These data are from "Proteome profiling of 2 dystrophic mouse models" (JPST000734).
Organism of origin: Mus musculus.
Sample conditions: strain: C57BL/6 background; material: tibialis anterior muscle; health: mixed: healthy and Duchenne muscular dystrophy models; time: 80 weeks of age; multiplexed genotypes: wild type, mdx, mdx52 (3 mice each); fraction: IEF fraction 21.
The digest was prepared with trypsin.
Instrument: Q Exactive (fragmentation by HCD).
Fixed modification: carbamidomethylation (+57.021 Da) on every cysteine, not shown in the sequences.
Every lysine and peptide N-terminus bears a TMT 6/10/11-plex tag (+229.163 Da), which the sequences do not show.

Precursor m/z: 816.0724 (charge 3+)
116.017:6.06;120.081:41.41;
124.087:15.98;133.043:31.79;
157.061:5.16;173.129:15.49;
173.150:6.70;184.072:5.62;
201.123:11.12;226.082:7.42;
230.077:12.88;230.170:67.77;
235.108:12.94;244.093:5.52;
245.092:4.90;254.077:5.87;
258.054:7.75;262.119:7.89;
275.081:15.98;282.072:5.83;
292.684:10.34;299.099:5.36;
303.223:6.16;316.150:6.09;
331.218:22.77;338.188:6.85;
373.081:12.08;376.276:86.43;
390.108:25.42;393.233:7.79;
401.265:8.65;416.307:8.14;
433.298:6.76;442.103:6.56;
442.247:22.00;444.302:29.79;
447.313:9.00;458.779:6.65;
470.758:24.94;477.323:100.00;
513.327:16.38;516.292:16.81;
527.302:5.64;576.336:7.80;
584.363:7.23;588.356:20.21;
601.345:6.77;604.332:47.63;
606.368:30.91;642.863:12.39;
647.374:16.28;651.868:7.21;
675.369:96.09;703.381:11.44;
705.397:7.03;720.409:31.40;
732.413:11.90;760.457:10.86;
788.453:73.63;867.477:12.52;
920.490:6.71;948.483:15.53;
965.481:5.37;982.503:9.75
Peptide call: TICALCNDSSLDFNETK
Confidence in the match: very high
PTMs: only the fixed ones
Calculated mass: 2445.1922 Da
Share of listed intensity explained: 75%
From protein: Sarcoplasmic/endoplasmic reticulum calcium ATPase 1 (Atp2a1, Q8R429)
Species: Mus musculus
Neutral mass: 2445.195 Da
Stretches of unproven order: N7-L11
Ions assigned: 376.276 [y1]; 477.323 [y2]; 606.368 [y3]; 720.409 [y4]; 867.477 [y5]; 982.503 [y6]; 331.218 [b1]; 444.302 [b2]; 604.332 [b3]; 675.369 [b4]; 788.453 [b5]; 948.483 [b6]; 588.356 [y3-H2O]; 703.381 [y4-NH3]; 965.481 [y6-NH3]; 303.223 [a1]; 416.307 [a2]; 576.336 [a3]; 647.374 [a4]; 760.457 [a5]; 920.490 [a6]; 173.129 [internal SL-CO]; 201.123 [internal SL]; 226.082 [internal NE-H2O]; 230.077 [internal ND]; 244.093 [internal NE]; 262.119 [internal FN]; 275.081 [internal CN]; 316.150 [internal SLD]; 390.108 [internal CND]; 120.081 [immonium F]; 133.043 [immonium C(cam)]; 230.170 [tag ion]